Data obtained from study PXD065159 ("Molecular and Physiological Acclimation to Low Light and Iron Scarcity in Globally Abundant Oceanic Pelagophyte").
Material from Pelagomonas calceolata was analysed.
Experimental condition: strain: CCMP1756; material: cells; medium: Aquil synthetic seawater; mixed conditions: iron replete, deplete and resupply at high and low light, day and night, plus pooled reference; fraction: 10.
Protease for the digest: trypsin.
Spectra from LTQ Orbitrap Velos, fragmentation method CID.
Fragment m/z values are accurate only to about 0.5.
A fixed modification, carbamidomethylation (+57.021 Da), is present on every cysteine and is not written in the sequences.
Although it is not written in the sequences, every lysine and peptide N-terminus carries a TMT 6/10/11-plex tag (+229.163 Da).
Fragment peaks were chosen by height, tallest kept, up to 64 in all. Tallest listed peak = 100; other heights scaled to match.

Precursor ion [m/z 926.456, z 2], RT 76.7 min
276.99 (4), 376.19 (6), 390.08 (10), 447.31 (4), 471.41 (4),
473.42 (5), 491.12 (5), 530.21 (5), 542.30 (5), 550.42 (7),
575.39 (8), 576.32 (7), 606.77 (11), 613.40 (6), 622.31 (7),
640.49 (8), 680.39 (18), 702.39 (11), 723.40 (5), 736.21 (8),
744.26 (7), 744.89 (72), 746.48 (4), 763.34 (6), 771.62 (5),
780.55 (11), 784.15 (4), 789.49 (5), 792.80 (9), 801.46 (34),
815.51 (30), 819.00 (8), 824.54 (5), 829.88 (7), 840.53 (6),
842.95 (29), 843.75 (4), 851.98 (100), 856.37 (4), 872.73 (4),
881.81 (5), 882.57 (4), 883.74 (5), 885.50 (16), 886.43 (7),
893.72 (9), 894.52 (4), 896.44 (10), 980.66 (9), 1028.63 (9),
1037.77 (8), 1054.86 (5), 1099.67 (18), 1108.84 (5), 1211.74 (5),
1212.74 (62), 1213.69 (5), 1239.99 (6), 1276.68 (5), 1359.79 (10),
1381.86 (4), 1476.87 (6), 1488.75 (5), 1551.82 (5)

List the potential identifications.
ANDGDIVNAIM[Oxidation]ELTM
Confidence: secure, 99%

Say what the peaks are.
1212.74	b10
815.51	b6
1099.67	b9
702.39	b5
1359.79	b11
896.44	b7-H2O
1028.63	b8
1037.77	y9
640.49	y5
622.31	y5-H2O
1488.75	b12
824.54	y7
1213.69	b10 isotope
1551.82	y14

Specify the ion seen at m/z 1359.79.
Ion b11 is the peak at m/z 1359.79: the first 11 residues (ANDGDIVNAIM), charge 1+.

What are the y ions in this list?
y5, y7, y9 and y14.